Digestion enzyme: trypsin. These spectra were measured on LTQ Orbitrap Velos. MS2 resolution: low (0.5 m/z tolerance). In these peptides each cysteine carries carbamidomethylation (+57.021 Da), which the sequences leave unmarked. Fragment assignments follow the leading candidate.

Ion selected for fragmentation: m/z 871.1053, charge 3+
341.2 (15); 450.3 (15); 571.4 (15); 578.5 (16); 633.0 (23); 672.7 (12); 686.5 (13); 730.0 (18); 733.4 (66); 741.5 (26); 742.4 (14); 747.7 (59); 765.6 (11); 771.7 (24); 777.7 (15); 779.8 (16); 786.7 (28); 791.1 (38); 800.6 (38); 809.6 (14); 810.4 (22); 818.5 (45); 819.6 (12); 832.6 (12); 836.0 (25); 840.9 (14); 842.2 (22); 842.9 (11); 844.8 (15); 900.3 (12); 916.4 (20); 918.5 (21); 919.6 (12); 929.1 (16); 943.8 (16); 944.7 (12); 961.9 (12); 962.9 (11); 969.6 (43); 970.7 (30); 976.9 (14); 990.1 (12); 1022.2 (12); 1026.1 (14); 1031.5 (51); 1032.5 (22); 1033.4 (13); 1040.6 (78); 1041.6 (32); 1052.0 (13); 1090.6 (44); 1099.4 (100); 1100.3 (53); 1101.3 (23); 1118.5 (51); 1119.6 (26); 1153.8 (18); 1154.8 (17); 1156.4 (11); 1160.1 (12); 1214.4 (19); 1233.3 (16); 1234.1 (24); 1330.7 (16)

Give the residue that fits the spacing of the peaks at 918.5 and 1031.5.
The gap comes to 113.0. The residue that fits is leucine or isoleucine (L/I), residue mass 113.1.

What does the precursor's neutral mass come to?
First m/z − 1.00728, then × 3: 2610.294 Da.

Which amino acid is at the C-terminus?
K (lysine).

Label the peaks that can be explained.
450.3 = y4 | 578.5 = y5 | 741.5 = y6 | 969.6 = y8 | 1040.6 = y9 | 1153.8 = y10 | 747.7 = y13++ | 791.1 = y14++ | 929.1 = y16++ | 1099.4 = y19++ | 733.4 = y19+++ | 1214.4 = y21++ | 918.5 = b8 | 1031.5 = b9 | 1118.5 = b10 | 1330.7 = b12 | 730.0 = b13++ | 786.7 = b14++ | 1233.3 = b22++ | 742.4 = y6 iso1 | 919.6 = b8 iso1 | 970.7 = y8 iso1 | 1032.5 = b9 iso1 | 1041.6 = y9 iso1 | 1119.6 = b10 iso1 | 1154.8 = y10 iso1

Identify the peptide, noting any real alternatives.
  SPDDPSRYISPDQLADLYKGFVK (prob. 99%)

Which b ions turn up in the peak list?
b8, b9, b10, b12, b13, b14 and b22.

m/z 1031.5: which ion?
You are looking at b9 at m/z 1031.5, which corresponds to the first 9 residues (SPDDPSRYI), charge 1+.